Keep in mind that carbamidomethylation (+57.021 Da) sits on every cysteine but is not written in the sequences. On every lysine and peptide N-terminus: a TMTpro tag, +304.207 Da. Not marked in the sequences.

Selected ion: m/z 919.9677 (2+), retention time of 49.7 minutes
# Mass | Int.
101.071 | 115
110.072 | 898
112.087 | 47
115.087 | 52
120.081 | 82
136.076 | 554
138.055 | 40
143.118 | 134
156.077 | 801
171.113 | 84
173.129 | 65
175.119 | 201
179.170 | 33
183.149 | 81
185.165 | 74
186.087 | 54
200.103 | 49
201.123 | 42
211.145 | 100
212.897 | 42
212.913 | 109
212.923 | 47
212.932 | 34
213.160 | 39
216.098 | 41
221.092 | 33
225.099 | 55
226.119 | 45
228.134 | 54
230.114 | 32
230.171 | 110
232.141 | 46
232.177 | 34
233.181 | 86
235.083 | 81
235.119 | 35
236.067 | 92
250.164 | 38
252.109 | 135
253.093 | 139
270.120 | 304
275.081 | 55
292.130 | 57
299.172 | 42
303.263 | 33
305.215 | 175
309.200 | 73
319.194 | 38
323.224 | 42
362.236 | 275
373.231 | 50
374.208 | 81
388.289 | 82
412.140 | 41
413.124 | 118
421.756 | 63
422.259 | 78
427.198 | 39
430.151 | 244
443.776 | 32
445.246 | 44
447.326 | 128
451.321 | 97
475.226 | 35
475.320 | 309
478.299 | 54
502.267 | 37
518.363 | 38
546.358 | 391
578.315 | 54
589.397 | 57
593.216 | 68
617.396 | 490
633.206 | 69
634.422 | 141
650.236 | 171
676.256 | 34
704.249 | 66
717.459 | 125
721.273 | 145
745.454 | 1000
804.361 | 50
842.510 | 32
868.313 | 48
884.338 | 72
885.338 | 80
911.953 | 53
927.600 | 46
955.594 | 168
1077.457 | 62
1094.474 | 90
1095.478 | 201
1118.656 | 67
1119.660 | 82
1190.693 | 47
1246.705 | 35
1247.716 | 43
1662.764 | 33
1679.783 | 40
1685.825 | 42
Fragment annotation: 101.071 Q immonium, 110.072 H immonium, 136.076 Y immonium, 156.077 y1, 183.149 internal PL-CO, 200.103 internal AQ, 211.145 internal PL, 221.092 internal GY, 226.119 internal QP, 252.109 y2-H2O, 253.093 y2-NH3, 270.120 y2, 275.081 internal CN, 292.130 internal YAG, 305.215 intact tag, 362.236 b1, 374.208 internal PLY, 412.140 y3-H2O, 413.124 y3-NH3, 430.151 y3, 445.246 internal PLYA, 447.326 a2, 475.320 b2, 502.267 internal QPLY, 518.363 a3, 546.358 b3, 589.397 a4, 593.216 y4, 617.396 b4, 633.206 y5-NH3, 650.236 y5, 704.249 y6-NH3, 717.459 a5, 721.273 y6, 745.454 b5, 842.510 b6, 884.338 y7, 885.338 y7 isotope, 927.600 a7, 955.594 b7, 1077.457 y9-NH3, 1094.474 y9, 1118.656 b8, 1119.660 b8 isotope, 1246.705 b10, 1247.716 b10 isotope
Call: GIAAQPLYAGYCNH
Match confidence: very strong, 99%
Intensity explained: 71%; Bonds covered: 13 of 13; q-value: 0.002; Precursor neutral mass: 1837.921 Da; Peptide ends: one end was not made by the enzyme; Order not shown by the fragments: none

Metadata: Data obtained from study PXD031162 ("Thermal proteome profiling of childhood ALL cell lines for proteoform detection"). Source species: Homo sapiens. Experimental condition: material: cells; health: childhood B cell precursor acute lymphoblastic leukemia; extract: soluble protein after heat treatment; fraction: 55. The protease used was trypsin. MS/MS on Q Exactive HF, fragmentation by HCD.